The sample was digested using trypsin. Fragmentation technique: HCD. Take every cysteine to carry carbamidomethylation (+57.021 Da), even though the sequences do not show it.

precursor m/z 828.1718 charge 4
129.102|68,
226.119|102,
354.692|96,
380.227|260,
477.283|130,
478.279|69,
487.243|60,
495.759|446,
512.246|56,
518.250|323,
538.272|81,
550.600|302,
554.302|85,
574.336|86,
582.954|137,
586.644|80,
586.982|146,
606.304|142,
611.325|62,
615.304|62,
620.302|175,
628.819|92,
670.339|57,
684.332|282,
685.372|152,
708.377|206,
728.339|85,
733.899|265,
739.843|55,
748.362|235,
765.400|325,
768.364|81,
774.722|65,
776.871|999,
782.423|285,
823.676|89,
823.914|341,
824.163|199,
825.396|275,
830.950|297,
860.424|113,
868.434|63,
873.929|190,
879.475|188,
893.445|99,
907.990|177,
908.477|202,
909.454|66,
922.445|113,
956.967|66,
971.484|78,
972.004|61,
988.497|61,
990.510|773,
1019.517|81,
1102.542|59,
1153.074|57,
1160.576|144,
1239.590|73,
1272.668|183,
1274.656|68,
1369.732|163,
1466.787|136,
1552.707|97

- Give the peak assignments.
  [(776.87, "b15++"), (990.51, "y10+"), (495.76, "y10++"), (823.91, "parent-NH3++++"), (765.40, "y8+"), (518.25, "b15+++"), (550.60, "b16+++"), (830.95, "y17++"), (782.42, "y16++"), (684.33, "b13++"), (825.40, "b16++"), (733.90, "y15++"), (380.23, "int(PPGK)"), (748.36, "b14++"), (708.38, "y7+"), (824.16, "parent-NH3++++ 13C"), (873.93, "b17++"), (879.48, "y18++"), (1272.67, "y13+"), (907.99, "y19++"), (620.30, "b12++"), (1369.73, "y14+"), (685.37, "y14++"), (586.98, "y18+++ 13C"), (1160.58, "b23++"), (582.95, "b17+++"), (1466.79, "y15+"), (477.28, "int(PPPGK)"), (922.45, "b18++"), (226.12, "int(PQ)"), (354.69, "y7++"), (823.68, "parent-H2O++++"), (574.34, "int(PPPPGK)"), (554.30, "y17+++"), (768.36, "b15-NH3++"), (538.27, "b5+"), (586.64, "y18+++"), (1239.59, "b12+"), (774.72, "y24+++"), (611.33, "y6+"), (615.30, "b18+++"), (988.50, "b9+"), (972.00, "y20++"), (487.24, "y10-NH3++"), (1102.54, "b11+"), (1153.07, "y24-NH3++"), (739.84, "b14-NH3++")]

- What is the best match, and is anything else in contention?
  [+42.0106]-GRPQGPPQQGGHQQGPPPPPPGKPQGPPPQGGR (0.99)

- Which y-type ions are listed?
  y6, y7, y8, y10, y13, y14, y15, y16, y17, y18, y19, y20 and y24.

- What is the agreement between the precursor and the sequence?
  Expected m/z 828.1739; deviation -2.5 ppm.